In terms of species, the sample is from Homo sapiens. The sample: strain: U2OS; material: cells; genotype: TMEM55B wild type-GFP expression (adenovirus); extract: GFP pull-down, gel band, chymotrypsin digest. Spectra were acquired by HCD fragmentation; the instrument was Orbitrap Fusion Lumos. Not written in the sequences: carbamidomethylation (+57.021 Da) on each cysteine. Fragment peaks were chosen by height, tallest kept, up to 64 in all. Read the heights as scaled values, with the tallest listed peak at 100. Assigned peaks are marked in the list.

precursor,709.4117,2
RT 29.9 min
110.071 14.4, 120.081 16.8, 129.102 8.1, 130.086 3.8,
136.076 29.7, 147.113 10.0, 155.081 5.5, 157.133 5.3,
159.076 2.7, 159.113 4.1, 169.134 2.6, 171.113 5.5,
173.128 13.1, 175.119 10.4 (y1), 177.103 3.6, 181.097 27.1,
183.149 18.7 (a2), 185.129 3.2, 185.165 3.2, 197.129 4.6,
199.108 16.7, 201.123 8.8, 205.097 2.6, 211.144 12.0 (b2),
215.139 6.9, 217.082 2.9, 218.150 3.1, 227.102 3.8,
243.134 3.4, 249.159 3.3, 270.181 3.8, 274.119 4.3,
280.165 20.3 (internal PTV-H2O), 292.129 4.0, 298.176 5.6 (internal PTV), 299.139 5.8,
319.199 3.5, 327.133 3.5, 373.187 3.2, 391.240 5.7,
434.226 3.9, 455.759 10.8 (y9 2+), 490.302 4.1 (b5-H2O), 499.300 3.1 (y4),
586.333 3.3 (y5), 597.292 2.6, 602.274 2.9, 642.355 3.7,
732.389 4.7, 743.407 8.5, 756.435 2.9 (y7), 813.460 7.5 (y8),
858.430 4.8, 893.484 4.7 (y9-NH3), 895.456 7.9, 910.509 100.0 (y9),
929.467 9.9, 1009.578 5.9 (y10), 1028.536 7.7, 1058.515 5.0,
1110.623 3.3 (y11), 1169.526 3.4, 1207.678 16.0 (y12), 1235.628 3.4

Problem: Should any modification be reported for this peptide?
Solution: None to report.

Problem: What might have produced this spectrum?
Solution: PLPTVPGGLSPVQR
Conf.: 99%